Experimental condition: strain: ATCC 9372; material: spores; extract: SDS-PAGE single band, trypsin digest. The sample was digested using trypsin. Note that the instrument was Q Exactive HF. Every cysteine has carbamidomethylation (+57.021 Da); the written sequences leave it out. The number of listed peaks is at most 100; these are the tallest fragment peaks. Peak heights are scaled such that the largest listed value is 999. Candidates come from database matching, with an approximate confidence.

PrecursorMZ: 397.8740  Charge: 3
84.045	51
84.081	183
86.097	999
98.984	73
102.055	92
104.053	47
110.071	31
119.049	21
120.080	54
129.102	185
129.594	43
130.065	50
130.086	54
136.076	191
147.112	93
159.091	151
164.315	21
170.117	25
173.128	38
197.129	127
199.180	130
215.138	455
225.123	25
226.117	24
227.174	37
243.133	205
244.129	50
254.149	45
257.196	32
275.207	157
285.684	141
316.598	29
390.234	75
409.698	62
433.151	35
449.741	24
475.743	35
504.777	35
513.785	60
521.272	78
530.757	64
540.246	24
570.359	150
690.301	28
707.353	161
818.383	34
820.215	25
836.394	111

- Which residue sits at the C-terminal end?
  Lysine, i.e. K.

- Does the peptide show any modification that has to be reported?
  None to report.

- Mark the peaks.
  imm L/I = 86.10; a2 = 215.14; b2 = 243.13; y1-H2O = 129.10; imm K-NH3 = 84.08; y5 = 707.35; y2 = 275.21; imm W = 159.09; y6 = 836.39; y1 = 147.11; imm E = 102.06; y4 = 521.27; y3 = 390.23; y8-H2O^2+ = 530.76; y6-H2O^2+ = 409.70; y1-NH3 = 130.09; imm E-H2O = 84.05; int(DK) = 244.13; imm M = 104.05; y2-NH3^2+ = 129.59; int(WMD) = 433.15; y6-H2O = 818.38; y2-H2O = 257.20; b2-H2O = 225.12

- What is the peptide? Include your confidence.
  - LEIEWMDKK, probability 0.99